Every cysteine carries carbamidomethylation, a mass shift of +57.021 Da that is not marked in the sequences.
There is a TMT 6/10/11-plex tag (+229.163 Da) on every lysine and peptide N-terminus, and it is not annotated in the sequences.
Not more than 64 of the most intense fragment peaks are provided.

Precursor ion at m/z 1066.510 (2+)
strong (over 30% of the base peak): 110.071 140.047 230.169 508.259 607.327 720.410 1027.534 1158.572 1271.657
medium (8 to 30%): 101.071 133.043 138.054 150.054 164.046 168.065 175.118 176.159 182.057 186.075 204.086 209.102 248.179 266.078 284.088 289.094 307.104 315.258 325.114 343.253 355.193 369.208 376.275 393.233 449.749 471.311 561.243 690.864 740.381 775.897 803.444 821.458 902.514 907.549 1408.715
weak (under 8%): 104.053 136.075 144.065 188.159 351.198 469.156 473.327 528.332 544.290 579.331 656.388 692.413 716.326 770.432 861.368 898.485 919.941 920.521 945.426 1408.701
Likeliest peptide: IQGQNQEMLHAACQQF
Match probability: 0.99
Other contenders: none in contention
Modifications: only the fixed ones
Formula: C87[13C]4H143N26[15N]O28S2
Matched intensity: 38%
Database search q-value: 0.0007
Protein: Band 7 domain-containing protein (NEMVEDRAFT_v1g160746, A7RMZ4)
Position in protein: 75-90
Precursor neutral mass: 2131.005 Da
Specificity: one end was not made by the enzyme
Order not shown by the fragments: C13-Q14, Q15-F16
Assigned peaks: 110.071 [H immonium]; 230.169 [intact tag]; 1027.534 [b7]; 1271.657 [b9]; 1158.572 [b8]; 1408.715 [b10]; 740.381 [b11++]; 343.253 [b1]; 471.311 [b2]; 133.043 [C(cam) immonium]; 775.897 [b12++]; 315.258 [a1]; 101.071 [Q immonium]; 861.368 [y7]; 770.432 [b5]; 919.941 [b14++]; 656.388 [b4]; 898.485 [b6]; 104.053 [M immonium]; 528.332 [b3]

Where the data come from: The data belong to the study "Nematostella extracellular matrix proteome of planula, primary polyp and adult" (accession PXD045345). Sample species: Nematostella vectensis. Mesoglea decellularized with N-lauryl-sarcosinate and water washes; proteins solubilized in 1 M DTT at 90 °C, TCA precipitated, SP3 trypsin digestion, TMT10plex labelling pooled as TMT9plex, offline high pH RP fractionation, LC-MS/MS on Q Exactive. The sample: material: decellularized mesoglea (extracellular matrix). Digestion enzyme: trypsin. Measured on Q Exactive.